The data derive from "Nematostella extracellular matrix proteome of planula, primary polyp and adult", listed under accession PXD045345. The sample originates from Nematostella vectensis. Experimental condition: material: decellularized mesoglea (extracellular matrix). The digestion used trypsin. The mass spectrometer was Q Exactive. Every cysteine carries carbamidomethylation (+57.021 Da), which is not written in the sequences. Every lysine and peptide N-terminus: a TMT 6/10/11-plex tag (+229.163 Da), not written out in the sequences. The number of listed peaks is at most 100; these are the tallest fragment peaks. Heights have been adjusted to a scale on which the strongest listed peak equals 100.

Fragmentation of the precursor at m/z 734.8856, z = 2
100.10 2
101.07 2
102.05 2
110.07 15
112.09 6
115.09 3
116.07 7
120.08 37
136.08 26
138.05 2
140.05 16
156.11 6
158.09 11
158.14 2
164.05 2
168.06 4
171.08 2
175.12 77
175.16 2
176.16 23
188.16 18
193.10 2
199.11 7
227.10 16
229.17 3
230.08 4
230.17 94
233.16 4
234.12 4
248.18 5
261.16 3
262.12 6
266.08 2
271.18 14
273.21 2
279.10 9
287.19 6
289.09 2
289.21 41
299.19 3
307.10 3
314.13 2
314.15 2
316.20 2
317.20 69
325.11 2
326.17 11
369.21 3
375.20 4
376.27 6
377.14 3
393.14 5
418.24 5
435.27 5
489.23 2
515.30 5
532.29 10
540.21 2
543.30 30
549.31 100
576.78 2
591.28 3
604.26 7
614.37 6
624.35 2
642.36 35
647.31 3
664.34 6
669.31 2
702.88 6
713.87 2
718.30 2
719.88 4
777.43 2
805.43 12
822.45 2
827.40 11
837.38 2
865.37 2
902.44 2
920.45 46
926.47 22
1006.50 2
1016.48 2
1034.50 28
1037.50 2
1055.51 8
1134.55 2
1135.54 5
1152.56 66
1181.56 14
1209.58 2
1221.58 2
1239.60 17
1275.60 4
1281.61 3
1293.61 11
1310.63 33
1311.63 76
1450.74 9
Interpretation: SPEVYDNFLR
Posterior probability: 99%
Formula: C64[13C]4H102N15[15N]O20; Monoisotopic mass: 1467.7561 Da; Precursor error: +0.4 ppm; Matched intensity: 73%; Cleavages seen: 9 of 9; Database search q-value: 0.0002
Identified fragments: 549.31 = y(4) | 230.17 = cleaved tag | 175.12 = y(1) | 317.20 = b(1) | 1152.56 = y(9) | 920.45 = b(6) | 289.21 = a(1) | 120.08 = F immonium | 642.36 = b(4) | 543.30 = b(3) | 1034.50 = b(7) | 136.08 = Y immonium | 926.47 = y(7) | 227.10 = internal-PE | 271.18 = y(2)-NH3 | 1181.56 = b(8) | 805.43 = b(5) | 326.17 = internal-PEV | 827.40 = y(6) | 158.09 = y(1)-NH3 | 532.29 = y(4)-NH3 | 279.10 = internal-YD | 1055.51 = y(8) | 199.11 = internal-PE-CO | 604.26 = internal-PEVYD | 664.34 = y(5) | 614.37 = a(4) | 112.09 = R-NH3 immonium | 262.12 = internal-NF | 393.14 = internal-YDN | 435.27 = y(3) | 1135.54 = y(9)-NH3 | 515.30 = a(3) | 418.24 = y(3)-NH3 | 230.08 = internal-DN | 233.16 = internal-FL-CO | 375.20 = internal-NFL | 234.12 = internal-NF-CO | 647.31 = y(5)-NH3 | 377.14 = internal-DNF | 261.16 = internal-FL | 1016.48 = b(7)-H2O | 777.43 = a(5) | 540.21 = internal-YDNF | 1037.50 = y(8)-H2O | 718.30 = internal-PEVYDN | 576.78 = y(9)++ | 489.23 = internal-PEVY | 902.44 = b(6)-H2O | 102.05 = E immonium | 1006.50 = a(7) | 1134.55 = y(9)-H2O | 624.35 = b(4)-H2O